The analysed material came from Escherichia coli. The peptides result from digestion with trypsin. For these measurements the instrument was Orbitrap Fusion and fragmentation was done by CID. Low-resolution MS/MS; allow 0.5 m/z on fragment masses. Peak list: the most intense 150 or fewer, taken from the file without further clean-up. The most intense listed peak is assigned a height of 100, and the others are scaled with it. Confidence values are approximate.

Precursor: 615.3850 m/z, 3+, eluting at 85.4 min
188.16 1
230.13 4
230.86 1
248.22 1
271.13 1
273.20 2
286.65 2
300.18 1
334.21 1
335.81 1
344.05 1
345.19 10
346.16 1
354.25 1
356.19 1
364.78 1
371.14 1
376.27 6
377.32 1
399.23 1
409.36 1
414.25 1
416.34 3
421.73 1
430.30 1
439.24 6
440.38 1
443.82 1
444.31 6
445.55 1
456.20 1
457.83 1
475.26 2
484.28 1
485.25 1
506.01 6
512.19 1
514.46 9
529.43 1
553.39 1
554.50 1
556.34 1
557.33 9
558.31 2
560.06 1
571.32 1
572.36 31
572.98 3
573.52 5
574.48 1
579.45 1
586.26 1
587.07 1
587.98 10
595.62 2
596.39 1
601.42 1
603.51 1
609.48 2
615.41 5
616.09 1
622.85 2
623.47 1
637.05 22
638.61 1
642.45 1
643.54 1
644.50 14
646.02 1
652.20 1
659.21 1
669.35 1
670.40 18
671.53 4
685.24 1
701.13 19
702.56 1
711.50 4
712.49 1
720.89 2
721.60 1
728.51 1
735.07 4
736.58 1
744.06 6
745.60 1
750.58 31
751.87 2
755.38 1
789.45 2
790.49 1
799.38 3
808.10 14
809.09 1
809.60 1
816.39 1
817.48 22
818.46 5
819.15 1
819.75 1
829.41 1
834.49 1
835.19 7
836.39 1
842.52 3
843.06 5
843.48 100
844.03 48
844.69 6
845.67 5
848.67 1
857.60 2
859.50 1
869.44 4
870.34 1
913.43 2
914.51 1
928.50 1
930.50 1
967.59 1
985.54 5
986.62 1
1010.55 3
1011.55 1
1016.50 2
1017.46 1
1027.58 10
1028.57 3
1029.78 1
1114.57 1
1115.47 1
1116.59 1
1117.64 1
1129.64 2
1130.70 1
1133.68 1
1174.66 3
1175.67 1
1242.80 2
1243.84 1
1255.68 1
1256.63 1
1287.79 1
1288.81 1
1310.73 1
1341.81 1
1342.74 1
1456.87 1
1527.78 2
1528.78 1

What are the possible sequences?
(+229.16)-DVILFPAMRPVK(+229.16) (confidence 0.99)

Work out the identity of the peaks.
286.65 y3++, 345.19 b1, 376.27 y1, 377.32 y1 13C, 416.34 a2, 444.31 b2, 514.46 y7++, 557.33 b3, 558.31 b3 13C, 572.36 y3, 587.98 y8++, 609.48 p-H2O+++, 637.05 b9++, 644.50 y9++, 670.40 b4, 671.53 b4 13C, 701.13 y10++, 711.50 y4-NH3, 712.49 y4-NH3 13C, 735.07 b11++, 750.58 y11++, 799.38 b5-H2O, 817.48 b5, 818.46 b5 13C, 842.52 y5-NH3, 985.54 b7, 986.62 b7 13C, 1010.55 y7-NH3, 1011.55 y7-NH3 13C, 1027.58 y7, 1028.57 y7 13C, 1174.66 y8, 1175.67 y8 13C